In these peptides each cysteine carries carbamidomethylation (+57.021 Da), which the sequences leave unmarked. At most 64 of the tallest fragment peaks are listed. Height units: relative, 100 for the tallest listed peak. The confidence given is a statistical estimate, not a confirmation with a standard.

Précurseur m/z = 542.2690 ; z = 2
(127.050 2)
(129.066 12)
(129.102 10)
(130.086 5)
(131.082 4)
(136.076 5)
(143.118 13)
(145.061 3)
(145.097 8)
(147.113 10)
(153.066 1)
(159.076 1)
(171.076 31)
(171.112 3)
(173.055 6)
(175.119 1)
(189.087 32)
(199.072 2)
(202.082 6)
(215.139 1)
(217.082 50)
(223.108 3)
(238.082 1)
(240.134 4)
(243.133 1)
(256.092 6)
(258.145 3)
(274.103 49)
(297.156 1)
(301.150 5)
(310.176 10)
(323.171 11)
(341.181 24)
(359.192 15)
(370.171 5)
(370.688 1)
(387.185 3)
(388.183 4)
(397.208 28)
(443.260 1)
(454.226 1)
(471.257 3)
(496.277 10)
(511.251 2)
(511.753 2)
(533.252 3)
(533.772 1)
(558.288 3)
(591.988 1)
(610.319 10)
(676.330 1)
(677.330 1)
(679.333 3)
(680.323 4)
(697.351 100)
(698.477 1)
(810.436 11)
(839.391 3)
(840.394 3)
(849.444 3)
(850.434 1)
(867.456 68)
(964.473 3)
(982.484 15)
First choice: TDGISNVSYK
Conf.: 99%
Alternatives: none in contention
Modifications: none; Elemental formula: C46H74N12O18; Organism: Homo sapiens
Peak annotations: y1-18 = 129.10; y1-17 = 130.09; Imm-Y = 136.08; GI-28 internal = 143.12; DG-28 internal = 145.06; y1 = 147.11; GI internal = 171.11; DG internal = 173.06; a2 = 189.09; b2-18 = 199.07; SN internal = 202.08; b2 = 217.08; GIS-18 internal = 240.13; b3-18 = 256.09; GIS internal = 258.15; b3 = 274.10; SNV internal = 301.15; y2 = 310.18; a4 = 359.19; b4 = 387.19; SNVS internal = 388.18; y3 = 397.21; y4 = 496.28; y5 = 610.32; y6-17 = 680.32; y6 = 697.35; y7 = 810.44; y8-18 = 849.44; y8-17 = 850.43; y8 = 867.46; y9-18 = 964.47; y9 = 982.48

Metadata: Material from Homo sapiens was analysed. The peptides result from digestion with trypsin. Fragmentation method: HCD.